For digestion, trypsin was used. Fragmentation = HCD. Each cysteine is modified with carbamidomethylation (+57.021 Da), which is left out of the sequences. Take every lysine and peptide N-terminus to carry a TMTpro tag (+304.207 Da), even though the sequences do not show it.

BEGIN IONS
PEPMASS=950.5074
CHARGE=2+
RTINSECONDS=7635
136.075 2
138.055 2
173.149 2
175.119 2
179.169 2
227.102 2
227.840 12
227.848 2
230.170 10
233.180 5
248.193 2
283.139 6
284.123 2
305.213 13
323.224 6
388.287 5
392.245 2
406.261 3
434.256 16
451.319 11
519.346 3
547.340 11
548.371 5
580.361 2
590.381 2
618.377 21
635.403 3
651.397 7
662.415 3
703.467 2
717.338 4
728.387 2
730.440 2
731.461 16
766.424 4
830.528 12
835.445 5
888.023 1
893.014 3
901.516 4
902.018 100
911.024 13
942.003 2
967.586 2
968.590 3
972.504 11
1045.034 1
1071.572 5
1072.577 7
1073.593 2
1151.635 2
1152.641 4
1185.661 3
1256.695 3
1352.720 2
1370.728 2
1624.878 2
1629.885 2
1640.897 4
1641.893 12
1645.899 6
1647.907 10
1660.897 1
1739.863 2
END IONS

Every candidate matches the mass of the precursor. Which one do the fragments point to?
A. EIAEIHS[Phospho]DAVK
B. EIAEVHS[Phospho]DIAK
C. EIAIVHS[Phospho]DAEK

C. For the b and y ions, the match counts are 4 for A, 4 for B and 10 for C.

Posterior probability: 0.99
Marked peaks: {"618.377": "b3+", "731.461": "b4+", "434.256": "b1+", "305.213": "whole tag", "830.528": "b5+", "451.319": "y1+", "547.340": "b2+", "972.504": "y6-H3PO4+", "651.397": "y3+", "835.445": "y5-H3PO4+", "1071.572": "y7-H3PO4+", "901.516": "parent-H3PO4++", "766.424": "y4+", "406.261": "a1+", "519.346": "a2+", "968.590": "b6+ isotope", "703.467": "a4+", "967.586": "b6+", "1151.635": "b8-H3PO4+", "580.361": "y2+", "590.381": "a3+"}